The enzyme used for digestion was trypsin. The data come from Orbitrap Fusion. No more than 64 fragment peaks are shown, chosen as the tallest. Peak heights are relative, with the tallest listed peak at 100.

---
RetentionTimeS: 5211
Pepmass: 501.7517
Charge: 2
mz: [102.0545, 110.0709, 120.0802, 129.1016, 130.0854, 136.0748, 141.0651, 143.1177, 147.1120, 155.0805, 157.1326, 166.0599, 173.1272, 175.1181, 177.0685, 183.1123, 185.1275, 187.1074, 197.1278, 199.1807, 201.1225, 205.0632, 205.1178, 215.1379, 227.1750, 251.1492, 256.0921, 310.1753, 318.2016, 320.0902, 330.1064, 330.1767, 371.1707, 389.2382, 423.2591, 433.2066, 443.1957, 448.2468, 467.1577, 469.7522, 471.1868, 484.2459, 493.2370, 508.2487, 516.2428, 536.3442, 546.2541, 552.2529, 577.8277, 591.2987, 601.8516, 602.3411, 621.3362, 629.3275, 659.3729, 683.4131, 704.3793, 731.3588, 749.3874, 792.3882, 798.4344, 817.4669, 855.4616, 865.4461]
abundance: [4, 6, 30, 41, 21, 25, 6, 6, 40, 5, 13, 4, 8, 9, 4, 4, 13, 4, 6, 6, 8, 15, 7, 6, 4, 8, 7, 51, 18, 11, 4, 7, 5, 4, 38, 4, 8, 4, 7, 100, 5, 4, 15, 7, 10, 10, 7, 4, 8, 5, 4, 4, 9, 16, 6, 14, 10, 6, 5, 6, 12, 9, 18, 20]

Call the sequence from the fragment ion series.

Charge 2+ and m/z 501.7517 put the neutral mass of the precursor at 1001.489 Da.

Take water plus a proton (19.018) as the start and read the y series from the C-terminus:
y1 147.1120: +128.0942 = K
y2 310.1753: +163.0633 = Y
y3 423.2591: +113.0838 = L/I
y4 536.3442: +113.0851 = L/I
y5 683.4131: +147.0689 = F
y6 798.4344: +115.0213 = D
y7 855.4616: +57.0272 = G
Interval from the last y ion to the full peptide (MH+): 147.03 = M(+15.99)

Start at 1.007 (a proton) and follow the b series from the N-terminus:
b2 205.0632: +204.0559 = possibly C + T, or G + M(+15.99)
b3 320.0902: +115.0270 = D
b4 467.1577: +147.0675 = F

Match: M(ox)GDFILYK, calculated mass 1001.489 Da. The masses do not tell L from I, so that choice is not read from the ladders.

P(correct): 0.99
Matched peaks:
| m/z | ion |
|---|---|
| 147.1120 | y1 |
| 310.1753 | y2 |
| 423.2591 | y3 |
| 536.3442 | y4 |
| 683.4131 | y5 |
| 798.4344 | y6 |
| 855.4616 | y7 |
| 205.0632 | b2 |
| 320.0902 | b3 |
| 467.1577 | b4 |
| 129.1016 | y1-H2O |
| 130.0854 | y1-NH3 |
| 141.0651 | b2-CH4SO |
| 256.0921 | b3-CH4SO |
| 516.2428 | b5-CH4SO |
| 629.3275 | b6-CH4SO |
| 792.3882 | b7-CH4SO |
| 177.0685 | a2 |
| 469.7522 | precursor-CH4SO^2 |
| 493.2370 | precursor-NH3^2 |
| 433.2066 | int(GDFI) |
| 120.0802 | imm(F) |
| 136.0748 | imm(Y) |